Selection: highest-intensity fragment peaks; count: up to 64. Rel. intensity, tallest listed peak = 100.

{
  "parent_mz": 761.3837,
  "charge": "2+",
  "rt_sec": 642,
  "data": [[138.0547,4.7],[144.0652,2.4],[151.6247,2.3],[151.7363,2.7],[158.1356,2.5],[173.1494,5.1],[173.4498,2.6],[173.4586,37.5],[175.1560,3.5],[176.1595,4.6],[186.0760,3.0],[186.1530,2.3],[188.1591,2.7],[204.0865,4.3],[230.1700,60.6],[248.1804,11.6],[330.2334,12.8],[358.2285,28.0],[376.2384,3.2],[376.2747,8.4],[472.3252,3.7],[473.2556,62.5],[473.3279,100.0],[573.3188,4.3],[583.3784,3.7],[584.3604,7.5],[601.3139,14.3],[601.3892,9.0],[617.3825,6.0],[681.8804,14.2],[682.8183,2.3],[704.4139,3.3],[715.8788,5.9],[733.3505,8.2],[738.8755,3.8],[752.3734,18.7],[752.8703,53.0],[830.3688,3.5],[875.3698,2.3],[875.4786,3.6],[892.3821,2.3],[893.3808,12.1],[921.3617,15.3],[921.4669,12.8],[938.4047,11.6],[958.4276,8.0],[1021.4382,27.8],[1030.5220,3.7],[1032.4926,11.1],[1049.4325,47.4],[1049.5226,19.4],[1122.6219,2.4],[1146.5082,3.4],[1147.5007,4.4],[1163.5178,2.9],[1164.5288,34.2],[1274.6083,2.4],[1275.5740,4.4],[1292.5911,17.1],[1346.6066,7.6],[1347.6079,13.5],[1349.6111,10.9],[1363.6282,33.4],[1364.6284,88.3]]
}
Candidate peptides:
1. [+229.1629]-QN[+0.9840]QC[+57.0215]C[+57.0215]QPK[+229.1629] (0.99)
Modifications: a TMT 6/10/11-plex tag on the N-terminus, deamidation on N2, carbamidomethylation on C4, carbamidomethylation on C5 and a TMT 6/10/11-plex tag on K8
Chemical formula: C56[13C]8H106N16[15N]2O20S2
Bonds covered: 6 of 7
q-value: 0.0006
Protein match: Sperm mitochondrial-associated cysteine-rich protein (SMCP, P49901)
Organism: Homo sapiens
Observed mass: 1520.753 Da
Marked peaks:
376.2747 → y1
473.3279 → y2
601.3892 → y3
1164.5288 → y7
358.2285 → b1
473.2556 → b2
601.3139 → b3
1049.4325 → b6
583.3784 → y3-H2O
584.3604 → y3-NH3
1032.4926 → y6-NH3
1147.5007 → y7-NH3
330.2334 → a1
573.3188 → a3
1021.4382 → a6
752.3734 → prec-H2O++
752.8703 → prec-NH3++
230.1700 → whole tag

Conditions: The sample material stems from Homo sapiens. Digestion protease: trypsin. Fragment spectra were generated by HCD and measured on Orbitrap Fusion.